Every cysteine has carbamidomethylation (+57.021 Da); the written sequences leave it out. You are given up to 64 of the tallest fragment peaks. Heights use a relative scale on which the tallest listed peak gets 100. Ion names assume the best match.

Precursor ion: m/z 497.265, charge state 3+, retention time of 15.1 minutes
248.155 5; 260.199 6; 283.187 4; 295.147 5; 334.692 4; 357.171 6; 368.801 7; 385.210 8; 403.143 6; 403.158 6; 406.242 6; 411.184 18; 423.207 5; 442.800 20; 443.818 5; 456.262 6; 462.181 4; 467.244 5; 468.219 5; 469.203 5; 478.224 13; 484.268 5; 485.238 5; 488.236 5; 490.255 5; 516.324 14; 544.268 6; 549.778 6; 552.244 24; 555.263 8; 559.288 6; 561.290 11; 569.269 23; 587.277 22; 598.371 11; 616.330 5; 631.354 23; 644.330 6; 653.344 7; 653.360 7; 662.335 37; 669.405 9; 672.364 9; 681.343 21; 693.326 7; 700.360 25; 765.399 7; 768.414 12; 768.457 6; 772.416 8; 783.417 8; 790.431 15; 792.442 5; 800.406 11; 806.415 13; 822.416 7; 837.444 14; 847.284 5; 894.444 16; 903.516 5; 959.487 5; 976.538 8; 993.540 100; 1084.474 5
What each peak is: [(662.335, "y6"), (700.360, "b7"), (569.269, "b6-18"), (587.277, "b6"), (681.343, "y13(2+)"), (790.431, "y7"), (561.290, "y5"), (672.364, "a7"), (772.416, "y7-18"), (559.288, "a6"), (260.199, "y2"), (544.268, "y5-17"), (403.143, "int TADD"), (549.778, "b11-17(2+)"), (644.330, "y6-18"), (469.203, "b5-17"), (903.516, "y8"), (468.219, "b5-18"), (490.255, "y4")]
Suggested sequence: KGNEGTIKTADDLK
How sure: confident, 99%
Not ruled out: n/a
PTMs: none | Calculated mass: 1488.7784 Da | From protein: L-cystine-binding protein TcyJ (tcyJ, P0AEM9) | Residues: 135-148 | Protein's organism: Escherichia coli | Order not shown by the fragments: G2-T6, L13-K14

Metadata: Species listed for the study: Saccharomyces cerevisiae and Escherichia coli str. K-12 substr. W3110. Sample details: extract: newly synthesised protein eluate (amino acid-blocked streptavidin beads). Digested with trypsin. Spectrometer: Bruker Daltonics timsTOF series.